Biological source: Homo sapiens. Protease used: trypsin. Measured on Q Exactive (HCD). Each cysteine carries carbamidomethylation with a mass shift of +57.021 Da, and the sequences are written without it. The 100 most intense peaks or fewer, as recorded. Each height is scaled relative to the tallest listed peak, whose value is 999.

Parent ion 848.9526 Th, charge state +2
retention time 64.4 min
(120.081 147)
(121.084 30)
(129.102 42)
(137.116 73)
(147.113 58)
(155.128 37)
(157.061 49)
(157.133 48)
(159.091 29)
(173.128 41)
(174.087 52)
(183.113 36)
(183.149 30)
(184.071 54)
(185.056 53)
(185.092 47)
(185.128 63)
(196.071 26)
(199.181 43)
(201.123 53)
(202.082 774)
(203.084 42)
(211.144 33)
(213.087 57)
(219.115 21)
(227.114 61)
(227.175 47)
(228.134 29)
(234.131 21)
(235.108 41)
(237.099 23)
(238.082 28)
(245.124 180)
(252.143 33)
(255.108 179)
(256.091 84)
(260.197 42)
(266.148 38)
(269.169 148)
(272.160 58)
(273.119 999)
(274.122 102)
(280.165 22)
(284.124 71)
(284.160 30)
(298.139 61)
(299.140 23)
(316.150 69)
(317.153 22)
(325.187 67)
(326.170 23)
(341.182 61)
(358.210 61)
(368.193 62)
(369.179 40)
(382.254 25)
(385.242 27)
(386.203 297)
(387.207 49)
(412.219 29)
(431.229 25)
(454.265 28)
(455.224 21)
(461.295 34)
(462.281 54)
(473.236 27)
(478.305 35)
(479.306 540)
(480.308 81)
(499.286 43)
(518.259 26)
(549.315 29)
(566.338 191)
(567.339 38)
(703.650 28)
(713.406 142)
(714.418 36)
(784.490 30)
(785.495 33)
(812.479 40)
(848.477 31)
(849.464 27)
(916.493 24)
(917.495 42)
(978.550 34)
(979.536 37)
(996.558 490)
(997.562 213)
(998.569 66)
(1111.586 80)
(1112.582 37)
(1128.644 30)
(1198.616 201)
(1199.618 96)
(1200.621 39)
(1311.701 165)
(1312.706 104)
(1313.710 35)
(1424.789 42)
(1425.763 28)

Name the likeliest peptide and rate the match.
NSAILSDPSVFSPLNK[Label:13C(6)15N(2)] (confidence 0.99)

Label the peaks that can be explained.
immonium F = 120.081 | immonium F+i = 121.084 | y1-H2O = 137.116 | y1 = 155.128 | AI-CO internal = 157.133 | LS-CO internal = 173.128 | a2 = 174.087 | LS-H2O internal = 183.113 | PL-CO internal = 183.149 | b2-H2O = 184.071 | b2-NH3 = 185.056 | PS internal = 185.092 | AI internal = 185.128 | IL-CO internal = 199.181 | LS internal = 201.123 | b2 = 202.082 | b2+i = 203.084 | PL internal = 211.144 | DP internal = 213.087 | IL internal = 227.175 | LN internal = 228.134 | FS internal = 235.108 | a3 = 245.124 | y2-NH3 = 252.143 | b3-H2O = 255.108 | b3-NH3 = 256.091 | PSV-H2O internal = 266.148 | y2 = 269.169 | SAI internal = 272.160 | b3 = 273.119 | b3+i = 274.122 | PSV internal = 284.160 | LSD-H2O internal = 298.139 | LSD-H2O internal+i = 299.140 | LSD internal = 316.150 | LSD internal+i = 317.153 | PLN internal = 325.187 | a4 = 358.210 | b4-H2O = 368.193 | b4-NH3 = 369.179 | y3 = 382.254 | SAIL internal = 385.242 | b4 = 386.203 | b4+i = 387.207 | SPLN internal = 412.219 | PSVF internal = 431.229 | y4-H2O = 461.295 | y4-NH3 = 462.281 | y4 = 479.306 | y4+i = 480.308 | b5 = 499.286 | PSVFS internal = 518.259 | y5-NH3 = 549.315 | y5 = 566.338 | y5+i = 567.339 | y6 = 713.406 | y7 = 812.479 | y9-H2O = 978.550 | y9-NH3 = 979.536 | y9 = 996.558 | y9+i = 997.562 | y9+2i = 998.569 | y10 = 1111.586 | y10+i = 1112.582 | y11 = 1198.616 | y11+i = 1199.618 | y11+2i = 1200.621 | y12 = 1311.701 | y12+i = 1312.706 | y12+2i = 1313.710 | y13 = 1424.789

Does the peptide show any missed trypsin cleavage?
None were missed.